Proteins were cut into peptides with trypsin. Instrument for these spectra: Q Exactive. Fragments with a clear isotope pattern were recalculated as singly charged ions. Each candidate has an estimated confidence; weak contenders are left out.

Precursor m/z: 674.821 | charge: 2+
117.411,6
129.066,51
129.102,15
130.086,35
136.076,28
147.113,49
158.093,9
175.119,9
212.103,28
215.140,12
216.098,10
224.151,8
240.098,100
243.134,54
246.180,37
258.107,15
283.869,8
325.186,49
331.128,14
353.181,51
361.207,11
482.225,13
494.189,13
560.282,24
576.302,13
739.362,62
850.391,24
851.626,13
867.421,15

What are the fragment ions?
147.113 is y1+ +K; 246.180 is y2+ +V; 361.207 is y3+ +D; 576.302 is y5+ +SQ; 739.362 is y6+ +Y; 867.421 is y7+ +Q; 240.098 is b2+ +(-17.03)-QQ; 353.181 is b3+ +I; 482.225 is b4+ +E; 129.102 is y1-H2O+; 130.086 is y1-NH3+; 850.391 is y7-NH3+; 212.103 is a2+; 325.186 is a3+; 215.140 is internal IE-CO; 216.098 is internal SQ; 243.134 is internal IE; 258.107 is internal EQ; 331.128 is internal SQD; 494.189 is internal YSQD; 136.076 is imm. Y

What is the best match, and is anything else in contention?
(-17.03)-QQIEQYSQDVK (almost certain, 99%)

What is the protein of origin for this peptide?
ATP synthase subunit alpha (atpA, Q31RF1), residues 15 to 25; number of other genes with the same peptide: 1.

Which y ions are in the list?
y1, y2, y3, y5, y6 and y7.

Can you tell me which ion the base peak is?
That peak, m/z 240.098, is b2+: the first 2 residues (QQ), charge 1+.